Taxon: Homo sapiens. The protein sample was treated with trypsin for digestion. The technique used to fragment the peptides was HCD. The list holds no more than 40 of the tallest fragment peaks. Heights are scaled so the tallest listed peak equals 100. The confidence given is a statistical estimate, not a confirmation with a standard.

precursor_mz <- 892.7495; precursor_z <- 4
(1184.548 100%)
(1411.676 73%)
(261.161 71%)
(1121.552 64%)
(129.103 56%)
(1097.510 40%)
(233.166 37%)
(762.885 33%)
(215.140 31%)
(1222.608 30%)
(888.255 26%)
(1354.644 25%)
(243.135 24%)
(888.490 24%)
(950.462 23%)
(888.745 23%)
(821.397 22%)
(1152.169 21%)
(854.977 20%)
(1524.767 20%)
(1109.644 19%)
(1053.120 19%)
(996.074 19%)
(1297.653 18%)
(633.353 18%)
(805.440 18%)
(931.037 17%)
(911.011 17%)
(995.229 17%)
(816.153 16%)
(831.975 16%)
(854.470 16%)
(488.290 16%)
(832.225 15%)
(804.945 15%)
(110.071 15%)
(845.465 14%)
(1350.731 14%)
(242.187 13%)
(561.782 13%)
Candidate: ELASALKSALSGHLETVILGLLKTPAQYDASELK isolated at M+1
Confidence: possible
Precursor neutral mass: 3566.969 Da (M+1 peak)
Peak labels: 110.071 Imm-H, 129.103 y1-H2O, 215.140 a2, 242.187 y2-H2O, 243.135 b2, 633.353 b13 2+, 804.945 b16 2+, 805.440 b16 2+ isotope, 816.153 b24 3+, 831.975 y32 4+, 832.225 y32 4+ isotope, 845.465 b17-H2O 2+, 854.470 b17 2+, 854.977 b17 2+ isotope, 888.255 precursor-NH3 4+, 911.011 b18 2+, 996.074 b20 2+, 1121.552 y10, 1222.608 y11